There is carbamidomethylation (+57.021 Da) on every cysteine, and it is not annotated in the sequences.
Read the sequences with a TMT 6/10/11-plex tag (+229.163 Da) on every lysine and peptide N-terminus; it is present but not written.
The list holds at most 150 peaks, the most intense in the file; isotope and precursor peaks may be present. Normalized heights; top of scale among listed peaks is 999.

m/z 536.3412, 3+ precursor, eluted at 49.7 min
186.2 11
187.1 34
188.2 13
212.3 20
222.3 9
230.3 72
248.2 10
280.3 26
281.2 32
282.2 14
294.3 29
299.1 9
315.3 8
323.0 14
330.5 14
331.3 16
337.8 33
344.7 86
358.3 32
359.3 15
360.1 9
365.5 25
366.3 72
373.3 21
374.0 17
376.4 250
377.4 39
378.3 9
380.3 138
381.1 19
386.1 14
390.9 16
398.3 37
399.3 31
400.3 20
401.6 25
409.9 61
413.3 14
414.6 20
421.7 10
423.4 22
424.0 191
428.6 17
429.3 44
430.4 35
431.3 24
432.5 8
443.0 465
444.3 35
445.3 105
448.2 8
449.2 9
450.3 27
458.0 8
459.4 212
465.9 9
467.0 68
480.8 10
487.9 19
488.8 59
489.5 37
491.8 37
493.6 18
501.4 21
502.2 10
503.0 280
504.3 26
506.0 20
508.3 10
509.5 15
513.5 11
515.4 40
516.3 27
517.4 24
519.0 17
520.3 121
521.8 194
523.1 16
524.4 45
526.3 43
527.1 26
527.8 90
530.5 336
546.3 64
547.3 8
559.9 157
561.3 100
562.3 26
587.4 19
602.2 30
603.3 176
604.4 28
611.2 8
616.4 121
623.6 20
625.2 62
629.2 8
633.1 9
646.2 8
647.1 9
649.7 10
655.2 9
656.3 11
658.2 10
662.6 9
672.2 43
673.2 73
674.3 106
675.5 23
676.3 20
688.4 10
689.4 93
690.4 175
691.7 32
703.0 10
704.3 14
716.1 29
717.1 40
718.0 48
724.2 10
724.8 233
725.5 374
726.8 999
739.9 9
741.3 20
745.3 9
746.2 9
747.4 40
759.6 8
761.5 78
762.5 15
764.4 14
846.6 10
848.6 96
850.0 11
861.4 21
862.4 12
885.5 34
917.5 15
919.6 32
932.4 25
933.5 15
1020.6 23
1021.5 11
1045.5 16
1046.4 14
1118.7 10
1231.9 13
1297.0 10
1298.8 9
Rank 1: KTASASGGIK (high)
Calculated monoisotopic mass: 1606.0022 Da; Precursor mass error: -0.3 ppm; Intensity explained: 32%; Bonds covered: 9 of 9; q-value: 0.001; Residues the ladder does not order: none
Annotated peaks:
344.7 → b2²⁺
376.4 → y1
377.4 → y1 13C
380.3 → b3²⁺
424.0 → b4²⁺
459.4 → b5²⁺
489.5 → y2
503.0 → b6²⁺
530.5 → p-H2O³⁺
546.3 → y3
547.3 → y3 13C
559.9 → b8²⁺
603.3 → y4
604.4 → y4 13C
616.4 → b9²⁺
690.4 → y5
761.5 → y6
762.5 → y6 13C
848.6 → y7
919.6 → y8
1020.6 → y9
1021.5 → y9 13C

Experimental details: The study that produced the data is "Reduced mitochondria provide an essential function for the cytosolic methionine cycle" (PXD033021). The sample was prepared from Paratrimastix pyriformis. Recorded for this sample: material: cells; tmt channels: differential centrifugation subcellular fractions (LOPIT). The enzyme used for digestion was trypsin. Measured on Orbitrap Fusion (CID). Fragment m/z values are accurate only to about 0.5.